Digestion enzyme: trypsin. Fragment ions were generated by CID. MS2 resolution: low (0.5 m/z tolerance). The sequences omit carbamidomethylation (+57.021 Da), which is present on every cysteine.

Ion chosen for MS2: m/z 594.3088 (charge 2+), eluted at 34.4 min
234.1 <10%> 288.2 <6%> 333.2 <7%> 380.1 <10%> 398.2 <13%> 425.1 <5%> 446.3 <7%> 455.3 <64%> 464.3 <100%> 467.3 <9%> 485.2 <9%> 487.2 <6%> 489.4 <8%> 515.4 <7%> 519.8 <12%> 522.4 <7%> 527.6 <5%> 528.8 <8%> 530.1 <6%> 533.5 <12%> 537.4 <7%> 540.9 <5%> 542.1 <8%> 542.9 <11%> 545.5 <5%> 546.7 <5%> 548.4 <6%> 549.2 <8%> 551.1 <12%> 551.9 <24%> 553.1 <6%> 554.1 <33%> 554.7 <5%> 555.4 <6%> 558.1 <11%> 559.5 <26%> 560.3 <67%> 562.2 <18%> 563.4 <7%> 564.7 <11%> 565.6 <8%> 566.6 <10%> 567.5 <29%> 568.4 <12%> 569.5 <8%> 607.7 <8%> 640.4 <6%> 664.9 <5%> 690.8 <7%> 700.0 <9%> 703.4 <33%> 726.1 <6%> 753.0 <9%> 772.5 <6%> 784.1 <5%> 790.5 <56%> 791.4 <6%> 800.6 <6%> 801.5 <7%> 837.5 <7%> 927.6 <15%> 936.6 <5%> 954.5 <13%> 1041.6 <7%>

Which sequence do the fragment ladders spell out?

Precursor m/z = 594.3088, charge = 2+, neutral mass = 1186.603 Da.

y series | from C-terminus | start H2O + H+ (19.018):
y2 234.1: +215.1 = a gap that may be K/Q + S, or N + T (this step gives no order)
y3 333.2: +99.1 = V
y4 446.3: +113.1 = L/I
y5 533.5: +87.2 = S
y7 703.4: +169.9 = a gap that may be A + V, or G + L/I (this step gives no order)
y8 790.5: +87.1 = S
y9 927.6: +137.1 = H
Subtracting the last y ion from MH+: 260.0 = a gap that may be E + M, or F + L/I, or L/I + M(+15.99), or P + Y (this step gives no order)

b ions read from the N-terminal end; the starting point is a proton (1.007):
b 398.2: +397.2 = unidentified residues
b 485.2: +87.0 = S
b 954.5: +469.3 = unidentified residues
b 1041.6: +87.1 = S
Between the last b ion and the whole peptide (MH+ - H2O): 128.0 = K/Q

Together the steps give [260.0]HS[169.9]SLVS(K/Q), with each open stretch written as its mass. Leu and Ile weigh the same, so both are written L.

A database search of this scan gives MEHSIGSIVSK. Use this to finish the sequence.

260.0: ME, 260.083 by calculation
169.9: IG, 170.106 by calculation
Total: 1186.602 Da calculated, 1186.603 Da from the precursor.

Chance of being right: 0.99
Annotated peaks:
234.1  y(2)
333.2  y(3)
380.1  b(3)-H2O
398.2  b(3)
446.3  y(4)
455.3  y(9)-H2O++
464.3  y(9)++
467.3  b(4)-H2O
485.2  b(4)
515.4  y(5)-H2O
519.8  y(10)-H2O++
528.8  y(10)++
533.5  y(5)
703.4  y(7)
772.5  y(8)-H2O
790.5  y(8)
791.4  y(8) iso1
837.5  b(8)-H2O
927.6  y(9)
936.6  b(9)-H2O
954.5  b(9)
1041.6  b(10)